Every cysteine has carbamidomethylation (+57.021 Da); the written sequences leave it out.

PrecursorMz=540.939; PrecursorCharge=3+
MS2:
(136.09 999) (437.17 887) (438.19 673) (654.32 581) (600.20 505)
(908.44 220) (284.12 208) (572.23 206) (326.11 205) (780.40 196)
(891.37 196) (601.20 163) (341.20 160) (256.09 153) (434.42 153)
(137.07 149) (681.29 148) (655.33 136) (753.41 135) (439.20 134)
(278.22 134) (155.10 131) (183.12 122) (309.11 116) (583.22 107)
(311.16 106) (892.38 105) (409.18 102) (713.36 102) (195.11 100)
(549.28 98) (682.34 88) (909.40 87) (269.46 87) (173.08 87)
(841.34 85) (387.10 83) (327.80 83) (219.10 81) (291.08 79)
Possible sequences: {"HGNQYIQVNEPWK(+8.01)": 0.99}
Elemental formula: C67[13C]6H105N19[15N]2O21; Calculated mass: 1619.7936 Da; Share of listed intensity explained: 72%; From protein: Methionine--tRNA ligase, cytoplasmic (MARS1, P56192); Residues: 714-726
Explained peaks:
y1 155.10
y2 341.20
y3 438.19
y4++ 284.12
y5 681.29
y6 780.40
y7 908.44
b2 195.11
b3 309.11
b4 437.17
b4++ 219.10
b5 600.20
b6 713.36
b7 841.34
y4-H2O 549.28
y7-NH3 891.37
b3-H2O 291.08
a4 409.18
a5 572.23
b5-NH3 or b10-H2O++ 583.22
imm. Y 136.09
y3 isotope 439.20
b5 isotope 601.20
y7-NH3 isotope 892.38
y7 isotope 909.40

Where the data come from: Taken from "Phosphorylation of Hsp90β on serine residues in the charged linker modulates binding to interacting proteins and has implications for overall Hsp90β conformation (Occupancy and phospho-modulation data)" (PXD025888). The sample was prepared from Homo sapiens. MS instrument: Orbitrap Fusion. MS2 resolution: low (0.5 m/z tolerance).